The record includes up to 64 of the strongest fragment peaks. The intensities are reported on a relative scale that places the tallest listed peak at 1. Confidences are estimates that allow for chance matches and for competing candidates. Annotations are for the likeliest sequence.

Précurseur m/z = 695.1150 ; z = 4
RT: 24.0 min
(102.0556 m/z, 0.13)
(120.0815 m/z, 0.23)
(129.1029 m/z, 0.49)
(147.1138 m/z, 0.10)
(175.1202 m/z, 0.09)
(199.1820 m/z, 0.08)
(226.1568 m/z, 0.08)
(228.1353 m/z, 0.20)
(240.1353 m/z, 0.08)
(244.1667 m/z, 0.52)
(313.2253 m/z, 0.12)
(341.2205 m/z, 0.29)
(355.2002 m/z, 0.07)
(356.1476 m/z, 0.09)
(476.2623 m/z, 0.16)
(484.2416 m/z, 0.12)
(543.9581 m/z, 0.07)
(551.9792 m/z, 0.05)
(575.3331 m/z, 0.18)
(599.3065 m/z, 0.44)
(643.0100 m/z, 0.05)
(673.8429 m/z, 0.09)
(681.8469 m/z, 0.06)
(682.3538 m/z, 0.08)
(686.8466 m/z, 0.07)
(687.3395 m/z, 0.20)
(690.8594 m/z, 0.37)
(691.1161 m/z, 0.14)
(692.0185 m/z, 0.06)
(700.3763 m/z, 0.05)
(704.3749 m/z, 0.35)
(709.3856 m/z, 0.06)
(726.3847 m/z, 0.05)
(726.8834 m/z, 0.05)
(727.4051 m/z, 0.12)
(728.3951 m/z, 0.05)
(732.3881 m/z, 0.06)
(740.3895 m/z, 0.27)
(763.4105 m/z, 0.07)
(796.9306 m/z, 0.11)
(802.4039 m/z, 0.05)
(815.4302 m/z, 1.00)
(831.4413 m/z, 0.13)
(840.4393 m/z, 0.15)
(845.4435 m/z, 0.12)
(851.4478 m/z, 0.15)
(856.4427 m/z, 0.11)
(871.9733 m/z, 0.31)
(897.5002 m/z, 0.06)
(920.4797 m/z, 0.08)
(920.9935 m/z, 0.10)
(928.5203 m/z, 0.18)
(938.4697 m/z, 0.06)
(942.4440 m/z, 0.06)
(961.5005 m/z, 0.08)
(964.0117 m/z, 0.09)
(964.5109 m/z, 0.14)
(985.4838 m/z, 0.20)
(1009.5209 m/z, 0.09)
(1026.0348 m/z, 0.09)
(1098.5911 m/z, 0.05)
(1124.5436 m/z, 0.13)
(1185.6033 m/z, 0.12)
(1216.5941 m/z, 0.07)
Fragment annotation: {"147.1138": "y1", "244.1667": "y2", "599.3065": "y5", "727.4051": "y6", "856.4427": "y7", "985.4838": "y8", "1098.5911": "y9", "1185.6033": "y10", "763.4105": "y13²⁺", "551.9792": "y14³⁺", "920.4797": "y16²⁺", "964.0117": "y17²⁺", "643.0100": "y17³⁺", "692.0185": "y18³⁺", "476.2623": "b4", "575.3331": "b5", "704.3749": "b6", "851.4478": "b7", "938.4697": "b8", "1009.5209": "b9", "1124.5436": "b10", "690.8594": "b12²⁺", "740.3895": "b13²⁺", "796.9306": "b14²⁺", "840.4393": "b15²⁺", "961.5005": "b17²⁺", "1026.0348": "b18²⁺", "802.4039": "b21³⁺", "845.4435": "b22³⁺", "129.1029": "y1-H2O", "226.1568": "y2-H2O", "355.2002": "y3-H2O", "484.2416": "y4-H2O", "709.3856": "y6-H2O", "687.3395": "b6-NH3", "681.8469": "b12-H2O²⁺", "831.4413": "b15-H2O²⁺", "228.1353": "int QV", "341.2205": "int QVI", "356.1476": "int PEE", "102.0556": "imm E", "120.0815": "imm F", "682.3538": "b12-H2O²⁺ iso1", "964.5109": "y17²⁺ iso1"}
Putative peptide: RYGVVEFSADKQVISIEEKPEEPK, fairly high
PTMs: none; Formula: C124H197N31O41; Precursor mass error: +0.9 ppm; Precursor neutral mass: 2776.431 Da

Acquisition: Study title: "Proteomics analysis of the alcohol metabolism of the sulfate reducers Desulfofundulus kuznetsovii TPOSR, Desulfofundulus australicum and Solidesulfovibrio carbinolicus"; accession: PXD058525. Sample conditions: material: cells; genotype: wild type; treatment: electron donor: ethanol; dose: 20 mM; medium: sulfate basal medium with cobalt and vitamin B12; time: mid-exponential phase. For digestion, trypsin was used. Setup: Orbitrap Exploris 480, HCD.